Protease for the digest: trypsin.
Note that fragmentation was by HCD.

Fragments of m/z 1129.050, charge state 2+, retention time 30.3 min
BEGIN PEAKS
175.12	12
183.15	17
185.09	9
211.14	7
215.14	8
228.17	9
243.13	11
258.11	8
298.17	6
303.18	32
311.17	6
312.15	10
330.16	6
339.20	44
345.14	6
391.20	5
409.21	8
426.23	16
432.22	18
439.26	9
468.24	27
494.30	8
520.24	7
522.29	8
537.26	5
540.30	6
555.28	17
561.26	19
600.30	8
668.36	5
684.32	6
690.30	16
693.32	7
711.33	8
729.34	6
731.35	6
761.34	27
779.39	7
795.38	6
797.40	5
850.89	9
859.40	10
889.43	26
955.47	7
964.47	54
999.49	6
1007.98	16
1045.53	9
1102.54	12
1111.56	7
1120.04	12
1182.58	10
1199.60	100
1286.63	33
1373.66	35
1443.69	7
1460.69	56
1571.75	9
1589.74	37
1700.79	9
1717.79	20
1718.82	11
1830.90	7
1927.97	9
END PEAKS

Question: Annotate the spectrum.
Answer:
  175.12 y1
  303.18 y2
  432.22 y3
  561.26 y4
  690.30 y5
  761.34 y6
  889.43 y7
  1045.53 y9
  1102.54 y10
  1199.60 y11
  600.30 y11(2+)
  1286.63 y12
  1373.66 y13
  1460.69 y14
  1589.74 y15
  795.38 y15(2+)
  1717.79 y16
  859.40 y16(2+)
  964.47 y18(2+)
  1007.98 y19(2+)
  243.13 b2
  330.16 b3
  540.30 b5
  668.36 b6
  797.40 b7
  1182.58 y11-NH3
  850.89 y16-NH3(2+)
  955.47 y18-H2O(2+)
  312.15 b3-H2O
  409.21 b4-H2O
  522.29 b5-H2O
  779.39 b7-H2O
  215.14 a2
  1120.04 precursor-H2O(2+)
  183.15 internal PL-CO
  185.09 internal SP
  211.14 internal PL
  228.17 internal VK
  258.11 internal QE
  298.17 internal LSP
  311.17 internal PGGV
  339.20 internal PLQ
  345.14 internal QES
  426.23 internal SPLQ
  439.26 internal PGGVK
  468.24 internal PLQE
  555.28 internal PLQES

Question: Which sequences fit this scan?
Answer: ELSPLQESSSPGGVKAEEEQR
Conf.: 99%

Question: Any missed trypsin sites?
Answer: Missed sites: 1, after K15.